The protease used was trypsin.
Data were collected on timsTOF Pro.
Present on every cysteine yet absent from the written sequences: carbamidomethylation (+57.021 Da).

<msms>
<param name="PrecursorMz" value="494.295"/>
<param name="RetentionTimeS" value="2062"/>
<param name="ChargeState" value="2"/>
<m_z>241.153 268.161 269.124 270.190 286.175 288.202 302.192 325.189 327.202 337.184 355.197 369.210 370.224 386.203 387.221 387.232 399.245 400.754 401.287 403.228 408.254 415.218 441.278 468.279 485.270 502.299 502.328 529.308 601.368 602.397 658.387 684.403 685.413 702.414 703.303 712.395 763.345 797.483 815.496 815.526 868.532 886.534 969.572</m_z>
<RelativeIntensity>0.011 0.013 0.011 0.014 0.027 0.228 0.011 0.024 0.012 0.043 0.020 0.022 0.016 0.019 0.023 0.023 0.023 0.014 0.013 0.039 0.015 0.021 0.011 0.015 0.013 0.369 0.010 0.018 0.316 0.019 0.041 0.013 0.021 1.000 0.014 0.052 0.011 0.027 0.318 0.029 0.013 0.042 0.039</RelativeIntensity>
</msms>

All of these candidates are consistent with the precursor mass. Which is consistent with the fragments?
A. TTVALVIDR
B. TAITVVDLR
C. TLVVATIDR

Final answer: B, TAITVVDLR.

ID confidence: very high, 99%
Ions assigned: b3-H2O+ 268.161, y2-H2O+ 270.190, b3+ 286.175, y2+ 288.202, b4-H2O+ 369.210, y3-NH3+ 386.203, b4+ 387.221, y7-H2O++ 399.245, y3+ 403.228, y7++ 408.254, int TVVD 415.218, b5-H2O+ 468.279, y4-NH3+ 485.270, y4+ 502.299, y5+ 601.368, y6-H2O+ 684.403, y6+ 702.414, y7-H2O+ 797.483, y7+ 815.496, y8-H2O+ 868.532, y8+ 886.534